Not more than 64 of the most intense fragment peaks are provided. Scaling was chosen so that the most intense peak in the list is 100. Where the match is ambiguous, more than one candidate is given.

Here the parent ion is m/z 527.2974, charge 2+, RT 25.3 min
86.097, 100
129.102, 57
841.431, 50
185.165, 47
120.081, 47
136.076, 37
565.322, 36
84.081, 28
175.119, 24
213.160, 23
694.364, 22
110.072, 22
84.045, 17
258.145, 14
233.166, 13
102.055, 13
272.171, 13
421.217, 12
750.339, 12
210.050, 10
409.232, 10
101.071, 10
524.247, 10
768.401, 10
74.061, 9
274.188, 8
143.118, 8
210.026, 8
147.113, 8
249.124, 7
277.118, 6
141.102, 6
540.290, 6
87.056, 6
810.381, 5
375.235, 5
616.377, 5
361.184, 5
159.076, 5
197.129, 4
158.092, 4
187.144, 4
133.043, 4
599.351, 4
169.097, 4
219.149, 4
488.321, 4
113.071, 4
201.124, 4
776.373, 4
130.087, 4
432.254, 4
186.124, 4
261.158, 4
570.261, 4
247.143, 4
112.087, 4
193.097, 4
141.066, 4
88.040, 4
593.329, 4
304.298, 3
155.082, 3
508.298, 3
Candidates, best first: {"LVFEGVHPR": 0.99}
Calculated mass: 1052.5767 Da | Mass error: +3.4 ppm | Share of listed intensity explained: 57% | Bond coverage: 7 of 8 | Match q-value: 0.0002 | Protein: Putative TCP-1 chaperonin (TGGT1_318410, A0A125YLR7) | Position in protein: 107-115 | Observed mass: 1052.580 Da
Annotated peaks:
175.119,y1+
272.171,y2+
409.232,y3+
508.298,y4+
565.322,y5+
694.364,y6+
841.431,y7+
421.217,y7++
213.160,b2+
158.092,y1-NH3+
185.165,a2+
219.149,VF-CO internal
247.143,VF internal
249.124,FE-CO internal
277.118,FE internal
84.045,immonium E-H2O
86.097,immonium L/I
102.055,immonium E
110.072,immonium H
112.087,immonium R-NH3
120.081,immonium F

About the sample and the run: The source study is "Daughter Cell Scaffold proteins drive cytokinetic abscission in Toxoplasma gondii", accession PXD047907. The sample analysed here came from Toxoplasma gondii GT1. The sample: material: tachyzoites. Protease used: trypsin. The instrument used was Q Exactive.